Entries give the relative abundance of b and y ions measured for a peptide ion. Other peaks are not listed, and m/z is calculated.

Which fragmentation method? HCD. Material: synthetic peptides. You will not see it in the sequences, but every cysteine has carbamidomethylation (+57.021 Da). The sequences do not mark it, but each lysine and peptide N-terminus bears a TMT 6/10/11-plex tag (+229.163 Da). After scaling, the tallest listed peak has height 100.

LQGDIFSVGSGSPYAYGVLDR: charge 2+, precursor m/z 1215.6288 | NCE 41
(175.119, 54) = y1
(290.146, 6) = y2
(343.254, 44) = b1
(403.230, 4) = y3
(471.313, 22) = b2
(502.298, 3) = y4
(528.334, 7) = b3
(559.320, 8) = y5
(643.361, 100) = b4
(722.383, 6) = y6
(756.445, 20) = b5
(793.420, 5) = y7
(903.514, 13) = b6
(956.484, 2) = y8
(990.546, 11) = b7
(1053.536, 8) = y9
(1089.614, 3) = b8
(1140.568, 2) = y10
(1146.636, 2) = b9
(1197.590, 2) = y11
(1284.622, 1) = y12
(1290.689, 1) = b11
(1341.643, 6) = y13
(1377.721, 1) = b12
(1440.712, 2) = y14
(1527.744, 3) = y15
(1674.812, 2) = y16
(1787.896, 1) = y17

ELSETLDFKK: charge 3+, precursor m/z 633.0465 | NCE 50
(359.213, 100) = b1
(376.276, 43) = y1
(440.805, 9) = y3²⁺
(472.297, 37) = b2
(559.329, 29) = b3
(688.371, 34) = b4
(761.432, 9) = b9²⁺
(789.419, 16) = b5
(880.602, 5) = y3
(902.503, 4) = b6
(995.629, 2) = y4
(1017.530, 19) = b7
(1164.599, 1) = b8

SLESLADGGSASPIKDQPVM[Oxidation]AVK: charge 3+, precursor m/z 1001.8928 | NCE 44
(317.202, 99) = b1
(376.276, 87) = y1
(430.286, 49) = b2
(475.344, 30) = y2
(546.381, 26) = y3
(559.329, 100) = b3
(646.361, 94) = b4
(759.445, 44) = b5
(830.482, 24) = b6
(945.509, 52) = b7
(994.041, 3) = b16²⁺
(1002.531, 14) = b8
(1059.552, 14) = b9
(1146.584, 10) = b10
(1217.621, 7) = b11
(1229.649, 3) = b20²⁺
(1304.653, 10) = b12
(1514.790, 3) = b14

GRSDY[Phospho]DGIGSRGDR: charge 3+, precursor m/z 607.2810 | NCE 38
(175.119, 100) = y1
(222.150, 5) = b2²⁺
(265.666, 3) = b3²⁺
(287.192, 9) = b1
(295.654, 5) = y5²⁺
(323.180, 60) = b4²⁺
(324.165, 16) = y6²⁺
(347.167, 8) = y3
(380.707, 3) = y7²⁺
(409.217, 99) = y8²⁺
(443.293, 4) = b2
(444.694, 7) = b5²⁺
(502.208, 29) = b6²⁺
(530.719, 7) = b7²⁺
(587.261, 56) = b8²⁺
(588.246, 22) = y10²⁺
(645.352, 18) = b4
(689.275, 4) = y12²⁺
(765.849, 5) = b12²⁺
(817.427, 3) = y8
(823.362, 44) = b13²⁺
(1003.408, 27) = b6

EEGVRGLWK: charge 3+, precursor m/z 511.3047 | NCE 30
(281.681, 15) = y2²⁺
(338.223, 4) = y3²⁺
(359.213, 24) = b1
(376.276, 68) = y1
(400.727, 70) = b5²⁺
(429.238, 8) = b6²⁺
(444.784, 4) = y5²⁺
(485.780, 8) = b7²⁺
(488.255, 46) = b2
(494.319, 4) = y6²⁺
(522.829, 87) = y7²⁺
(545.277, 34) = b3
(562.355, 100) = y2
(578.819, 15) = b8²⁺
(587.351, 48) = y8²⁺
(644.345, 32) = b4
(675.439, 13) = y3
(732.461, 64) = y4

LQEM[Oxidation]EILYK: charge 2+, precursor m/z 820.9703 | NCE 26
(343.254, 90) = b1
(376.276, 100) = y1
(471.313, 50) = b2
(539.339, 80) = y2
(600.355, 60) = b3
(652.423, 70) = y3
(747.391, 20) = b4
(765.507, 50) = y4
(876.433, 30) = b5
(894.550, 20) = y5
(989.518, 40) = b6
(1041.585, 20) = y6
(1102.602, 40) = b7
(1170.628, 20) = y7
(1265.665, 30) = b8
(1298.686, 30) = y8

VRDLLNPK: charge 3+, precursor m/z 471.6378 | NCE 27
(237.168, 25) = y2²⁺
(294.189, 3) = y3²⁺
(300.687, 100) = b3²⁺
(357.229, 14) = b4²⁺
(376.276, 28) = y1
(413.771, 28) = b5²⁺
(470.793, 91) = b6²⁺
(473.328, 85) = y2
(519.319, 3) = b7²⁺
(587.371, 19) = y3
(600.367, 3) = b3
(700.456, 5) = y4
(813.540, 19) = y5
(826.535, 4) = b5
(940.578, 8) = b6

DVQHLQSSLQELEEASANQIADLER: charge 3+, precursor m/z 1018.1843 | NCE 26
(175.119, 12) = y1
(304.162, 8) = y2
(345.197, 4) = b1
(355.195, 3) = b4²⁺
(411.737, 5) = b5²⁺
(417.246, 14) = y3
(444.266, 1) = b2
(475.766, 17) = b6²⁺
(519.282, 11) = b7²⁺
(532.273, 18) = y4
(562.799, 11) = b8²⁺
(572.324, 6) = b3
(603.310, 33) = y5
(619.341, 13) = b9²⁺
(683.370, 42) = b10²⁺
(709.383, 10) = b4
(716.394, 16) = y6
(747.891, 100) = b11²⁺
(779.889, 1) = y14²⁺
(804.433, 61) = b12²⁺
(822.467, 11) = b5
(844.452, 9) = y7
(868.954, 69) = b13²⁺
(908.440, 2) = y16²⁺
(933.476, 80) = b14²⁺
(950.526, 10) = b6
(958.495, 32) = y8
(968.994, 71) = b15²⁺
(1029.532, 29) = y9
(1037.558, 3) = b7
(1048.029, 5) = b17²⁺
(1105.050, 8) = b18²⁺
(1116.564, 47) = y10
(1124.590, 2) = b8
(1169.080, 10) = b19²⁺
(1187.601, 26) = y11
(1225.622, 12) = b20²⁺
(1237.674, 4) = b9
(1261.140, 6) = b21²⁺
(1316.644, 16) = y12
(1318.654, 5) = b22²⁺
(1365.732, 2) = b10
(1439.717, 3) = b24²⁺
(1445.687, 14) = y13
(1494.775, 2) = b11
(1558.771, 5) = y14
(1687.813, 3) = y15

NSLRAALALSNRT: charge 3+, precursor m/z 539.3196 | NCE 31
(120.066, 12) = y1
(344.213, 9) = b1
(350.719, 100) = b4²⁺
(386.237, 16) = b5²⁺
(421.756, 16) = b6²⁺
(431.245, 16) = b2
(477.242, 50) = y4
(478.298, 25) = b7²⁺
(513.817, 71) = b8²⁺
(544.329, 11) = b3
(570.359, 100) = b9²⁺
(590.326, 57) = y5
(593.357, 9) = y11²⁺
(613.875, 49) = b10²⁺
(636.873, 17) = y12²⁺
(661.363, 82) = y6
(670.896, 57) = b11²⁺
(774.447, 30) = y7
(845.484, 18) = y8
(916.521, 37) = y9

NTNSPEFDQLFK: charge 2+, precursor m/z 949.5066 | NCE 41
(344.213, 95) = b1
(376.276, 100) = y1
(445.261, 52) = b2
(523.344, 88) = y2
(559.304, 97) = b3
(636.428, 36) = y3
(646.336, 77) = b4
(743.389, 3) = b5
(764.487, 44) = y4
(872.431, 36) = b6
(879.514, 16) = y5
(1019.500, 9) = b7
(1026.582, 12) = y6
(1134.526, 48) = b8
(1155.625, 4) = y7
(1252.677, 18) = y8
(1262.585, 17) = b9
(1339.710, 5) = y9
(1375.669, 5) = b10
(1453.752, 2) = y10
(1522.738, 2) = b11
(1554.800, 2) = y11

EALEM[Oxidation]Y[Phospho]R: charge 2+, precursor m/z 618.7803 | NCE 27
(175.119, 66) = y1
(359.213, 100) = b1
(418.149, 11) = y2
(430.250, 46) = b2
(543.334, 58) = b3
(565.184, 37) = y3
(672.377, 63) = b4
(694.227, 9) = y4
(807.311, 13) = y5
(819.412, 20) = b5
(878.348, 22) = y6
(1062.442, 15) = b6

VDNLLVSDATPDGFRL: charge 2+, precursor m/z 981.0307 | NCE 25
(288.203, 1) = y2
(329.239, 13) = b1
(444.266, 39) = b2
(492.293, 100) = y4
(558.308, 6) = b3
(671.393, 13) = b4
(704.373, 12) = y6
(784.477, 19) = b5
(805.420, 4) = y7
(876.457, 58) = y8
(883.545, 23) = b6
(915.483, 13) = b15²⁺
(970.577, 6) = b7
(991.484, 4) = y9
(1078.516, 14) = y10
(1085.604, 43) = b8
(1156.641, 6) = b9
(1177.585, 12) = y11
(1257.689, 13) = b10
(1290.669, 7) = y12
(1403.753, 3) = y13
(1469.769, 29) = b12
(1517.796, 12) = y14

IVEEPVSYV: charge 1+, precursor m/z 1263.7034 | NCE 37
(281.150, 3) = y2
(343.254, 100) = b1
(368.182, 2) = y3
(442.323, 67) = b2
(564.303, 3) = y5
(571.365, 98) = b3
(700.408, 62) = b4
(797.461, 23) = b5
(896.529, 9) = b6
(983.561, 5) = b7

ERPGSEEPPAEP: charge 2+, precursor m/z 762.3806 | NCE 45
(116.071, 42) = y1
(359.213, 9) = b1
(413.203, 6) = y4
(443.235, 25) = b6²⁺
(507.756, 41) = b7²⁺
(515.314, 14) = b2
(556.283, 100) = b8²⁺
(604.809, 14) = b9²⁺
(640.328, 7) = b10²⁺
(885.463, 14) = b6
(1014.505, 20) = b7